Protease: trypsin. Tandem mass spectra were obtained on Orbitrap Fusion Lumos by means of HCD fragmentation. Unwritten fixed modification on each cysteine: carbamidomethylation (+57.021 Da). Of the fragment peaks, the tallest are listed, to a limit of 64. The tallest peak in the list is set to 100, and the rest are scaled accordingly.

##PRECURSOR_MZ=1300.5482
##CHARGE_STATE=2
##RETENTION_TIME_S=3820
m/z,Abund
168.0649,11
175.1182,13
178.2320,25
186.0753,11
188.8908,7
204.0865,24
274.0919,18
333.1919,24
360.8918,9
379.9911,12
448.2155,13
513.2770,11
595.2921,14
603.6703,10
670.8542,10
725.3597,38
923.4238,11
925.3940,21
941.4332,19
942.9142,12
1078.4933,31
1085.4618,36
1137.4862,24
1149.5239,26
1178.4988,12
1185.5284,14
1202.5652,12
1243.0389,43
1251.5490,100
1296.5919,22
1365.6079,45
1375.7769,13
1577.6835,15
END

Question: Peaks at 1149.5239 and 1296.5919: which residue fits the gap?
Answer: The gap is 147.0680, which matches phenylalanine (F), residue mass 147.0684.

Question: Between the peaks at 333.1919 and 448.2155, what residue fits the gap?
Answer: The spacing of 115.0236 matches aspartate (D), whose residue mass is 115.0269.

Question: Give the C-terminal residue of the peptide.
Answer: K = lysine.

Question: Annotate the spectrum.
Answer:
y2+ +WK: 333.19
y3+ +D: 448.22
y4+ +F: 595.29
y7+ +SEN: 925.39
y9+ +PD: 1137.49
y20++: 1243.04
b4+: 513.28
b6+ +PD: 725.36
b8+ +SE: 941.43
b9+ +H: 1078.49
b10+ +A: 1149.52
b11+ +F: 1296.59
b8-H2O+: 923.42
b12-H3PO4+: 1365.61
b14-H3PO4+: 1577.68
b19-H3PO4++: 1085.46
b20-H3PO4++: 1178.50
prec-H3PO4++: 1251.55

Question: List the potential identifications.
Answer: DLQRPDSEHAFS[Phospho]PDSENFDWK, probability 99%

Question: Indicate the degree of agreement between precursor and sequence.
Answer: The mass error is +6.4 ppm, as the calculated m/z is 1300.5399.